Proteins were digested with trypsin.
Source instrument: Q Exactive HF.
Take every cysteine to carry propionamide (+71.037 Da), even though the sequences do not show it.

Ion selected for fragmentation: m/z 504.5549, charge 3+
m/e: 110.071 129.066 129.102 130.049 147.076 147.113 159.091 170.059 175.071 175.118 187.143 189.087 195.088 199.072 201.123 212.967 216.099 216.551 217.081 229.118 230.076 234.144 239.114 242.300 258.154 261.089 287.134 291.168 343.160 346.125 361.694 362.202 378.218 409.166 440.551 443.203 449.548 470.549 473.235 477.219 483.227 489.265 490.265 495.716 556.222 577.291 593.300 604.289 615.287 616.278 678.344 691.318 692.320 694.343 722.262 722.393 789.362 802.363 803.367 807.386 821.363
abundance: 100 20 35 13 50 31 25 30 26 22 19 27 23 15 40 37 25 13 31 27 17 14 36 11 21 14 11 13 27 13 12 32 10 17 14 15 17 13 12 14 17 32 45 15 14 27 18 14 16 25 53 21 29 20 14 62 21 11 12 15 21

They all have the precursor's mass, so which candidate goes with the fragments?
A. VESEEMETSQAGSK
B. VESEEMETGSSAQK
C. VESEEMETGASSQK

Answer: A (VESEEMETSQAGSK). The number of matched b and y ions is 9 for A, 5 for B and 6 for C.

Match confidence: 99%
Peak assignments:
147.113 → y1
234.144 → y2
291.168 → y3
362.202 → y4
490.265 → y5
577.291 → y6
678.344 → y7
807.386 → y8
229.118 → b2
129.102 → y1-H2O
473.235 → y5-NH3
789.362 → y8-H2O
556.222 → b5-H2O
201.123 → a2
216.099 → internal-AGS
287.134 → internal-SQA
346.125 → internal-ESE